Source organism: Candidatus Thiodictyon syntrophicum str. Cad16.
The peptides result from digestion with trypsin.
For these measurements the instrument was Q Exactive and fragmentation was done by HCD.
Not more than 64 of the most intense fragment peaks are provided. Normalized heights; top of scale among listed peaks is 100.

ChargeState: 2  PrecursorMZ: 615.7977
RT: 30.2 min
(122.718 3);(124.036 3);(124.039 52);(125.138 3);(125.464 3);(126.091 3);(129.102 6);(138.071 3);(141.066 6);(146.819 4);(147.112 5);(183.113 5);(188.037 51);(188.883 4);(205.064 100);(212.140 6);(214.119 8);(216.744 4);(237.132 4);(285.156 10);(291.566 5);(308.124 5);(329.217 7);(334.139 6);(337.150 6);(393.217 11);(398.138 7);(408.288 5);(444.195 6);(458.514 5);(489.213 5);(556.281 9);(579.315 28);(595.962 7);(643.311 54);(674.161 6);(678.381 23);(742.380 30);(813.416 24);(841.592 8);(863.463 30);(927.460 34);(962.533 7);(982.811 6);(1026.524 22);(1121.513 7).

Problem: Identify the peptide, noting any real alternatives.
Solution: GM[Oxidation]VNAVSYM[Oxidation]VK
Posterior probability: 99%

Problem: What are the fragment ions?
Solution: y1-H2O (129.102), b2-CH4SO (141.066), y1 (147.112), b2 (205.064), int VN (214.119), int VNA (285.156), y3-CH4SO (329.217), y3 (393.217), int SYM[Oxidation] (398.138), b5 (489.213), y4 (556.281), y5-CH4SO (579.315), y5 (643.311), y6-CH4SO (678.381), y6 (742.380), y7 (813.416), y8-CH4SO (863.463), y8 (927.460), y9-CH4SO (962.533), y9 (1026.524)

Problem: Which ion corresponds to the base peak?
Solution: The ion at m/z 205.064 is b2, corresponding to the first 2 residues (GM), charge 1+.

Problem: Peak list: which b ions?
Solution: b2 and b5.